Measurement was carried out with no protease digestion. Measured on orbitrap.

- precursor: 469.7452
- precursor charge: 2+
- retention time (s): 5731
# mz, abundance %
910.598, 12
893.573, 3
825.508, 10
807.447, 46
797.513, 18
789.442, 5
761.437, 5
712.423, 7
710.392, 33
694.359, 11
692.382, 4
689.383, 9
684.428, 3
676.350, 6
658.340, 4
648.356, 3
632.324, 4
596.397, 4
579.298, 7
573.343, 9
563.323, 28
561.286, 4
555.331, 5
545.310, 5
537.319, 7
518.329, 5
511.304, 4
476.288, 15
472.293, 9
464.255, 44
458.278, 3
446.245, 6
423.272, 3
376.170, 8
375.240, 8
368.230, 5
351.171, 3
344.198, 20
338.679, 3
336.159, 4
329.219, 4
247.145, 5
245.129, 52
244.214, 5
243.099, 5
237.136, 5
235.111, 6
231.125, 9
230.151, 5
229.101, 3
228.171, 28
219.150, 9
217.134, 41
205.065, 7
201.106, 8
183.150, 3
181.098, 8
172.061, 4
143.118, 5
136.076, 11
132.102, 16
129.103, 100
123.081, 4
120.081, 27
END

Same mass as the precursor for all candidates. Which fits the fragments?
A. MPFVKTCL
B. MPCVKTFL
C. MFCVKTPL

A, that is, MPFVKTCL.

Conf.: 99%
Ion assignments:
mz,ion
120.081,Imm-F
132.102,y1
201.106,a2
229.101,b2
235.111,y2
329.219,int(VKT)
336.159,y3
344.198,int(PFV)
375.240,int(FVK)
376.170,b3
446.245,y4-H2O
464.255,y4
472.293,int(PFVK)
476.288,int(FVKT)
545.310,y5-H2O
563.323,y5
573.343,int(PFVKT)
676.350,int(PFVKTC)
692.382,y6-H2O
710.392,y6
789.442,y7-H2O
807.447,y7